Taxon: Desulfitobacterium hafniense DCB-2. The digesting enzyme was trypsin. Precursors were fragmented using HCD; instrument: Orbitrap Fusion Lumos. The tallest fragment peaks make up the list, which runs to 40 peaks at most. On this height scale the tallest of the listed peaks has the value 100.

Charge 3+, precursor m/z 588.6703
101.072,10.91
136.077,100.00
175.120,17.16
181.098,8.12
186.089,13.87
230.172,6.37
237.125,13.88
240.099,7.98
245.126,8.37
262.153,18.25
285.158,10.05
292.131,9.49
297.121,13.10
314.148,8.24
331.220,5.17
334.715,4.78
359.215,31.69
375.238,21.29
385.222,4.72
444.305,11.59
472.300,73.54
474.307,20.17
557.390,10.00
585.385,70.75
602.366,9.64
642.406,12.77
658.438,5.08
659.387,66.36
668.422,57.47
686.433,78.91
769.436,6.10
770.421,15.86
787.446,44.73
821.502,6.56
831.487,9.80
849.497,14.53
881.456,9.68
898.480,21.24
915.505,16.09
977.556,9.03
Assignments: 101.072 = Imm-Q | 136.077 = Imm-Y | 175.120 = y1 | 186.089 = int QG | 230.172 = tag ion | 245.126 = y2-NH3 | 262.153 = y2 | 285.158 = int GQV | 292.131 = int YQ | 314.148 = int QQG | 331.220 = a1 | 359.215 = b1 | 375.238 = y3 | 385.222 = y7-H2O++ | 444.305 = a2 | 472.300 = b2 | 474.307 = y4 | 557.390 = a3 | 585.385 = b3 | 602.366 = y5 | 658.438 = a4 | 659.387 = y6 | 668.422 = b4-H2O | 686.433 = b4 | 769.436 = y7-H2O | 770.421 = y7-NH3 | 787.446 = y7 | 821.502 = a5 | 831.487 = b5-H2O | 849.497 = b5 | 898.480 = y8-NH3 | 915.505 = y8 | 977.556 = b6
Ranked matches:
1) [+229.1629]-ELITYQQGQVISR, 0.99
Explained intensity: 92% | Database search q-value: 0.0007 | Protein's organism: Desulfitobacterium hafniense | Measured neutral mass: 1762.989 Da